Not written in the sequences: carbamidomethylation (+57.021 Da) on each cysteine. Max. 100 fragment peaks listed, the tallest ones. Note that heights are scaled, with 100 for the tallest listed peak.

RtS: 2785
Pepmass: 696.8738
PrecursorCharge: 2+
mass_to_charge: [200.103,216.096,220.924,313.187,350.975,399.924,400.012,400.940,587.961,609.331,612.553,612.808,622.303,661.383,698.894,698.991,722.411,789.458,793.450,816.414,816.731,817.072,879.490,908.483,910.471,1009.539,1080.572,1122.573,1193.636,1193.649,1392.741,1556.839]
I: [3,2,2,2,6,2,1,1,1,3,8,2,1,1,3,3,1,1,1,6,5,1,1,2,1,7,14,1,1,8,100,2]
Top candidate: AQLATDALGGKGYK
Confidence in the match: firm
Other contenders: none found
Theoretical neutral mass: 1391.7409 Da
Error: -5.6 ppm
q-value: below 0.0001
Observed mass: 1391.733 Da
Residues whose order the peaks leave open: A1-Q2, G9-K14
Annotation: 1392.741 (parent) | 1080.572 (y11) | 1193.649 (y12) | 1009.539 (y10) | 609.331 (y6) | 200.103 (b2) | 908.483 (y9) | 313.187 (b3) | 722.411 (y7) | 793.450 (y8)

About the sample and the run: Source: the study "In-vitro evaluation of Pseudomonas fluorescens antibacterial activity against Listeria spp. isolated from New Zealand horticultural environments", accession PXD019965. The material is from Pseudomonas fluorescens. The sample: material: cells; medium: BHI broth; time: 24 h growth; extract: whole-cell lysate, tryptic digest. The proteins underwent trypsin digestion. Acquired on TripleTOF 6600.